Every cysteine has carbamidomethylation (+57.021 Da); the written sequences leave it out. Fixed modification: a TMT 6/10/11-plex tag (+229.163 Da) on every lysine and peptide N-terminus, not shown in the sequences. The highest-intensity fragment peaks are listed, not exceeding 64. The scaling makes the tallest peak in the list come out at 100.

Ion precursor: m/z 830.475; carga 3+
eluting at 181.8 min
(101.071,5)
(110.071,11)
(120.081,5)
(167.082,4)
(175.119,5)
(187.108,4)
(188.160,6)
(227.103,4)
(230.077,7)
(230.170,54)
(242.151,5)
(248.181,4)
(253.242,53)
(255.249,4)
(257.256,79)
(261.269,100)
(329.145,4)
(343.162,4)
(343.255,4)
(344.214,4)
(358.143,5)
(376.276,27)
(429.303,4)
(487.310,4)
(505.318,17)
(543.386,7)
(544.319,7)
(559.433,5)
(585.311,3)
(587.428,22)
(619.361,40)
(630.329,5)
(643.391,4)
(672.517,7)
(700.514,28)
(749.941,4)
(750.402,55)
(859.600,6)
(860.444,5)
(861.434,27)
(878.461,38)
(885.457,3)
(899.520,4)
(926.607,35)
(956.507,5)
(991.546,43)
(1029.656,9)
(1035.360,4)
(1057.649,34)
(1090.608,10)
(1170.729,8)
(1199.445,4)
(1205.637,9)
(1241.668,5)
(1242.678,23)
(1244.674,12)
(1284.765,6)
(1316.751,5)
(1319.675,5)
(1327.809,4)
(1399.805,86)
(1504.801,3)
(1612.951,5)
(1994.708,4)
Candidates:
* KLPEMINDVLQMNEK (prob. 99%)
Modifications: only the fixed ones; Chemical formula: C101[13C]12H192N23[15N]3O31S2; Calculated mass: 2488.4002 Da; Bond coverage: 13 of 14; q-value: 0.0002; Organism: Mytilus galloprovincialis; Measured neutral mass: 2488.403 Da
Matched peaks: b8 (1399.805), y4 (750.402), cleaved tag (230.170), y6 (991.546), y3 (619.361), y5 (878.461), b4 (926.607), b5 (1057.649), b2 (700.514), y1 (376.276), y5-NH3 (861.434), b1 (587.428), y2 (505.318), y7 (1090.608), y8 (1205.637), a5 (1029.656), b6 (1170.729), a2 (672.517), int ND (230.077), b7 (1284.765), y9 (1319.675), y5-H2O (860.444), int LQ (242.151), immonium Q (101.071), int PEM (358.143), a1 (559.433), b9 2+ (749.941), int PE (227.103), int IND (343.162), int NDV (329.145), y2-H2O (487.310)

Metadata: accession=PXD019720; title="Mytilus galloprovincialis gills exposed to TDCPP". Species: Mytilus galloprovincialis. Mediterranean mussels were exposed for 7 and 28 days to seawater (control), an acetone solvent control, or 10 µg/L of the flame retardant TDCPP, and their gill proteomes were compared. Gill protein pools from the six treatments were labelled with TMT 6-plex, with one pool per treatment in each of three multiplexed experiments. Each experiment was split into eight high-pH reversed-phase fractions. Conditions of this sample: run type: fraction series; material: gills; mixed conditions: control, solvent control (acetone) and TDCPP 10 µg/L at 7 and 28 days; extract: high pH reversed-phase peptide fraction; fraction: fraction 7. Cleaved with trypsin. These spectra were measured on LTQ Orbitrap Elite.